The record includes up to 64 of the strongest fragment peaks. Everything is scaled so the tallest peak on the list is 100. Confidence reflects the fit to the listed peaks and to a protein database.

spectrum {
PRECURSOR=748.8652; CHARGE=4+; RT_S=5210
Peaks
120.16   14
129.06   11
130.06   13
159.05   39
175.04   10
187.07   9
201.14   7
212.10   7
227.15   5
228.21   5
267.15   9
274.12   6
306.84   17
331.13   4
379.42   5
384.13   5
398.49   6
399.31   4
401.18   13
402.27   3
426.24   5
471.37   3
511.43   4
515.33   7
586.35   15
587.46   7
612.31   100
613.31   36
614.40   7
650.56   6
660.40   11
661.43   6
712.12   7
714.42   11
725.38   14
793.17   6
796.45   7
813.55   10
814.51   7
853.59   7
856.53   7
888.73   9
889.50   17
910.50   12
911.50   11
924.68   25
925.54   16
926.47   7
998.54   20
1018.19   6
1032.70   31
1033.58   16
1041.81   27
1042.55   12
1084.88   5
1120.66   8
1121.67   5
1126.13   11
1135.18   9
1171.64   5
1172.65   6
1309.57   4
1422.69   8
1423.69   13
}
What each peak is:
175.04  y1 +R
401.18  y3 +PE
201.14  y3^2+
515.33  y4 +N
612.31  y5 +P
306.84  y5^2+
725.38  y6 +L
911.50  y7 +W
998.54  y8 +S
129.06  b2 +GA
1172.65  b10
1309.57  b11 +H
1422.69  b12 +L
853.59  b15^2+ +PEG
888.73  b16^2+ +A
924.68  b17^2+ +A
1041.81  b19^2+ +FS
384.13  y3-NH3
1423.69  y24-H2O^2+
1032.70  b19-H2O^2+
120.16  imm(F)
159.05  imm(W)
402.27  y3 M+1
613.31  y5 M+1
Ranked matches:
* GASEDERLQWHLPEGAAFSWLPNPER, almost certain, 99%
Chemical formula: C134H194N38O41
Mass error: +1.8 ppm
Explained intensity: 58%
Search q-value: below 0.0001
Protein match: Unconventional myosin-XIX (MYO19, Q96H55)
Protein positions: 244-269
Taxon: Homo sapiens
Measured neutral mass: 2991.432 Da
Residues the ladder does not order: G1-A2, S3-W10, P13-G15, P24-E25

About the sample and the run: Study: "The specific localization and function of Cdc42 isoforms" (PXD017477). The sample was sourced from Homo sapiens. The digest was prepared with trypsin. For these measurements the instrument was Orbitrap Fusion and fragmentation was done by HCD. Fragment tolerance: 0.5 m/z.